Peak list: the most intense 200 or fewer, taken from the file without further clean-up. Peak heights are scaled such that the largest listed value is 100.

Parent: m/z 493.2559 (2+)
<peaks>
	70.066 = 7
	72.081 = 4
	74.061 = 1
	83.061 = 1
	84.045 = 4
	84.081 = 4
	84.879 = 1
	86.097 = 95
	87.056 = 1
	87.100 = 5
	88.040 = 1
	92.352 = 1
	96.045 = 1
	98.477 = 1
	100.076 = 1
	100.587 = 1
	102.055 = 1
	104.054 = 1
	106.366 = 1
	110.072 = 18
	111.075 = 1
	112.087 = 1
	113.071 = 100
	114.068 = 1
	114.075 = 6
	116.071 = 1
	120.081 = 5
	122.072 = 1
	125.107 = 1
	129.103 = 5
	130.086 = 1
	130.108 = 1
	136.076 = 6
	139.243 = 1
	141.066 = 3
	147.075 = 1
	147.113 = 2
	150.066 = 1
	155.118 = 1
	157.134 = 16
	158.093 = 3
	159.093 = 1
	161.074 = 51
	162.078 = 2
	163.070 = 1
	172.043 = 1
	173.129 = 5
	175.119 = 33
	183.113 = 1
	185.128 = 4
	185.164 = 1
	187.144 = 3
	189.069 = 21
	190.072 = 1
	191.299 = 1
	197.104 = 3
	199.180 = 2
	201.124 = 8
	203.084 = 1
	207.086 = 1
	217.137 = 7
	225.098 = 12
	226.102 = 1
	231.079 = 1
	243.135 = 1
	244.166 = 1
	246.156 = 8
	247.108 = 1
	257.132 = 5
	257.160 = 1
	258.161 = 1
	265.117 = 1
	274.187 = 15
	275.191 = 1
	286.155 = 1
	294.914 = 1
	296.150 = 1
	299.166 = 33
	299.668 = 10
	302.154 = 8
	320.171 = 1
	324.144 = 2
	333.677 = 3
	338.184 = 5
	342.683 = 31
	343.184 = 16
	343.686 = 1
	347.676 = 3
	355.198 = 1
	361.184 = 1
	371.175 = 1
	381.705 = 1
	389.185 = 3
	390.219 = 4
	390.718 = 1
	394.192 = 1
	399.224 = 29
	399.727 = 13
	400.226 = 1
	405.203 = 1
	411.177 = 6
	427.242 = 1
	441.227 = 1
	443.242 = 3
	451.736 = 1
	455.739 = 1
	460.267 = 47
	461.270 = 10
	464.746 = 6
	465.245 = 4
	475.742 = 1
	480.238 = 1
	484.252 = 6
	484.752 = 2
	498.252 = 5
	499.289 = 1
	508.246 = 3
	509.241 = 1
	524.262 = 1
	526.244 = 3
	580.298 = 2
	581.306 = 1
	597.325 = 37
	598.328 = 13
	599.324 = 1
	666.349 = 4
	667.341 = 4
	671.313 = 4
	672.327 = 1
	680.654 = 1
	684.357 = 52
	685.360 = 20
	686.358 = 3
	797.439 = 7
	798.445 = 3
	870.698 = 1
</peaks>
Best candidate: GMLSHWVR 99%
Elemental formula: C44H68N14O10S; Calculated mass: 984.4964 Da; Mass error: +0.9 ppm; Measured neutral mass: 984.497 Da
What each peak is: V immonium (72.081) | L/I immonium (86.097) | L/I immonium isotope (87.100) | M immonium (104.054) | H immonium (110.072) | H immonium isotope (111.075) | R-NH3 immonium (112.087) | y1-NH3 (158.093) | W immonium (159.093) | a2 (161.074) | a2 isotope (162.078) | int LS-CO (173.129) | y1 (175.119) | int LS-H2O (183.113) | b2 (189.069) | b2 isotope (190.072) | int SH-CO (197.104) | int LS (201.124) | int SH-H2O (207.086) | int SH (225.098) | int SH isotope (226.102) | y2-NH3 (257.160) | int WV-CO (258.161) | y2 (274.187) | y2 isotope (275.191) | int WV (286.155) | int HW-CO (296.150) | y4^2+ (299.166) | y4^2+ isotope (299.668) | b3 (302.154) | int LSH-H2O (320.171) | int HW (324.144) | y5-H2O^2+ (333.677) | int LSH (338.184) | y5^2+ (342.683) | y5^2+ isotope (343.184) | y5^2+ 2nd isotope (343.686) | b4-H2O (371.175) | b4 (389.185) | y6-H2O^2+ (390.219) | y6-H2O^2+ isotope (390.718) | y6^2+ (399.224) | y6^2+ isotope (399.727) | y6^2+ 2nd isotope (400.226) | int SHW (411.177) | y3-NH3 (443.242) | y7-H2O^2+ (455.739) | y3 (460.267) | y3 isotope (461.270) | y7^2+ (464.746) | y7^2+ isotope (465.245) | precursor-H2O^2+ (484.252) | precursor-H2O^2+ isotope (484.752) | a5 (498.252) | int LSHW (524.262) | b5 (526.244) | y4-NH3 (580.298) | y4-NH3 isotope (581.306) | y4 (597.325) | y4 isotope (598.328) | y5-H2O (666.349) | y5 (684.357) | y5 isotope (685.360) | y5 2nd isotope (686.358) | y6 (797.439) | y6 isotope (798.445)

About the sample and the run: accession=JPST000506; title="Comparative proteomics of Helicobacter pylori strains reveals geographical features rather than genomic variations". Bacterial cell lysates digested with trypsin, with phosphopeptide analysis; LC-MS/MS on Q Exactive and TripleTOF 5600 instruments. Conditions of this sample: organism: Helicobacter pylori. For digestion, trypsin was used.